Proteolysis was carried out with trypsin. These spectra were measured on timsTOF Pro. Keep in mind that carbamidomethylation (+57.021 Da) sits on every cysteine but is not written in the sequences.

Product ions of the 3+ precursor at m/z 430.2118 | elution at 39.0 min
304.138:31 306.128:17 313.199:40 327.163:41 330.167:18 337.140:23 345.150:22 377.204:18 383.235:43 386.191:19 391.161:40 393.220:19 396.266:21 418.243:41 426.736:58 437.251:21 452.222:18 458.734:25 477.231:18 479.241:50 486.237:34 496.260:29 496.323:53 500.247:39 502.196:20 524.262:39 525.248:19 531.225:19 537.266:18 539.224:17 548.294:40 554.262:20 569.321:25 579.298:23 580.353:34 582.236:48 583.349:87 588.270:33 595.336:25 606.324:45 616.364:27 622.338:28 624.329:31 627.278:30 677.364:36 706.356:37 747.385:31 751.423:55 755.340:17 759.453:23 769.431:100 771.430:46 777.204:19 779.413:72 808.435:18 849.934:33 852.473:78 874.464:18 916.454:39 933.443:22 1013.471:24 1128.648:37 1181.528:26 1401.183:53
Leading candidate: ESGVM(+15.99)WSLHVK
P(correct): 0.98
PTMs: oxidation on M5; Elemental formula: C57H89N15O17S; Monoisotopic mass: 1287.6282 Da; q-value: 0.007
Labelled peaks:
* 383.235 = y3
* 426.736 = y7-CH4SO^2+
* 458.734 = y7^2+
* 496.323 = y4
* 502.196 = b5-H2O
* 583.349 = y5
* 751.423 = y6-H2O
* 769.431 = y6
* 916.454 = y7